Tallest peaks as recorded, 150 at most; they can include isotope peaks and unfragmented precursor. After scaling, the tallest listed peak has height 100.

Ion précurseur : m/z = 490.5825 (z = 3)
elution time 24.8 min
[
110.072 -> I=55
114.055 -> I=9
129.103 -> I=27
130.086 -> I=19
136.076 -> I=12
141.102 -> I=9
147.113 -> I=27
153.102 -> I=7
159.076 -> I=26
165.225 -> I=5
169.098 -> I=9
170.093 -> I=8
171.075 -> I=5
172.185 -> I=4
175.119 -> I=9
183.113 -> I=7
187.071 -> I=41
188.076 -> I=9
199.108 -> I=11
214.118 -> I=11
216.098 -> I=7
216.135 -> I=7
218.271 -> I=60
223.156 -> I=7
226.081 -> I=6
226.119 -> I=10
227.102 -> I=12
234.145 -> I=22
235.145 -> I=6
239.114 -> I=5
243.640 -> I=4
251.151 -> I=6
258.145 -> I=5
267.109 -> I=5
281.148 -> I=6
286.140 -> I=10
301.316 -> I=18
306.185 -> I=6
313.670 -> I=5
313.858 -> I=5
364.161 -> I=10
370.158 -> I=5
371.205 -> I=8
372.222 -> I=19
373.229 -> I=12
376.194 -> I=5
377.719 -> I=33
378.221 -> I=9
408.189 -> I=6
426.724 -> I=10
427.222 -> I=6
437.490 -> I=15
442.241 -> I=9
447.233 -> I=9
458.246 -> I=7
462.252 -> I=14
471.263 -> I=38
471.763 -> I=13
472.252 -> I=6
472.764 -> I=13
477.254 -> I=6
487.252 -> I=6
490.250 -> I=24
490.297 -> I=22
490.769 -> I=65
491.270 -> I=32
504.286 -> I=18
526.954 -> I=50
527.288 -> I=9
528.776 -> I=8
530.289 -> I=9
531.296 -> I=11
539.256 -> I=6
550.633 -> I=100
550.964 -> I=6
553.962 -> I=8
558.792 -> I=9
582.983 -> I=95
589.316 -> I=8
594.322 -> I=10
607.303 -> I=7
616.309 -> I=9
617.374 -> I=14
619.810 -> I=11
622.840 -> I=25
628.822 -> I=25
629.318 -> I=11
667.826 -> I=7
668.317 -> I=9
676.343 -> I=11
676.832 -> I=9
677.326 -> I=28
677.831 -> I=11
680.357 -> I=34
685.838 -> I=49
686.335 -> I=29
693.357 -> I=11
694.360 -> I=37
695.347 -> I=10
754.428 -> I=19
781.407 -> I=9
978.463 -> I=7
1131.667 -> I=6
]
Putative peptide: VNEADVRDVTHSK (confidence 99%)
Molecular formula: C60H100N20O23
Bonds covered: 8 of 12
Protein's organism: Mus musculus
What each peak is: {"110.072": "immonium H", "129.103": "y1-H2O", "130.086": "y1-NH3", "147.113": "y1", "214.118": "b2", "216.135": "y2-H2O", "234.145": "y2", "286.140": "internal ADV", "371.205": "y3", "442.241": "internal ADVR", "462.252": "y8-H2O++", "471.263": "y8++", "471.763": "y8++ isotope", "472.252": "y4", "528.776": "y9++", "619.810": "y11-H2O++", "628.822": "y11++", "629.318": "y11++ isotope", "676.832": "y12-H2O++", "677.326": "y12-NH3++", "677.831": "y12-NH3++ isotope", "685.838": "y12++", "686.335": "y12++ isotope"}

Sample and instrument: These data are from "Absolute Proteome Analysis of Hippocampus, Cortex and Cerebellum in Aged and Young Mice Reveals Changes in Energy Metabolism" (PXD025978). organism=Mus musculus. Experimental condition: strain: C57BL/10J; extract: SDS lysate, MED FASP LysC and trypsin digest. Proteolytic enzyme: trypsin. The measurements used Q Exactive HF as the mass spectrometer and HCD for fragmentation.